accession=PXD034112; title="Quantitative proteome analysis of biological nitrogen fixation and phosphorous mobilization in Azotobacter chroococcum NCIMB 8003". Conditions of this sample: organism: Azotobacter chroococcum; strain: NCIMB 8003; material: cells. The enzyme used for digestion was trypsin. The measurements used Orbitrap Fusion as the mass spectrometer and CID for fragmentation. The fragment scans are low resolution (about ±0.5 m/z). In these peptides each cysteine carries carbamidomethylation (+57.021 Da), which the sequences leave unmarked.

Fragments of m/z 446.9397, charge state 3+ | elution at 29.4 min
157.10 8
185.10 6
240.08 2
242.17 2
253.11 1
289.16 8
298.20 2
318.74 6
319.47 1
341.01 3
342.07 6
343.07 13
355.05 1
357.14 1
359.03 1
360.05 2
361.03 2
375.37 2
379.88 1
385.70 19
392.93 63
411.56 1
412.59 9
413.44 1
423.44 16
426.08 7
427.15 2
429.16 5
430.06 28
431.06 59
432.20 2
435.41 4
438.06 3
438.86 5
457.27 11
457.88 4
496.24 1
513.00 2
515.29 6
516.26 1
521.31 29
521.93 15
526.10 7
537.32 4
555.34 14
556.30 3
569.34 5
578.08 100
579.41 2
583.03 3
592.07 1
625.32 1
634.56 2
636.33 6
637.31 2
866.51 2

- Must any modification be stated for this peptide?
  No modification to report.

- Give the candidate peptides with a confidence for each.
  ALLKEIRPENR (0.99)

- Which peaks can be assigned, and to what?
  289.16 is y(2); 515.29 is y(4); 392.93 is y(6)(2+); 457.27 is y(7)(2+); 521.31 is y(8)(2+); 578.08 is y(9)(2+); 385.70 is y(9)(3+); 634.56 is y(10)(2+); 423.44 is y(10)(3+); 185.10 is b(2); 555.34 is b(5); 412.59 is b(7)(2+); 526.10 is b(9)(2+); 583.03 is b(10)(2+); 537.32 is b(5)-H2O; 157.10 is a(2) or y(1)-H2O; 516.26 is y(4) M+1; 556.30 is b(5) M+1

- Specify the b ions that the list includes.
  b2, b5, b7, b9 and b10.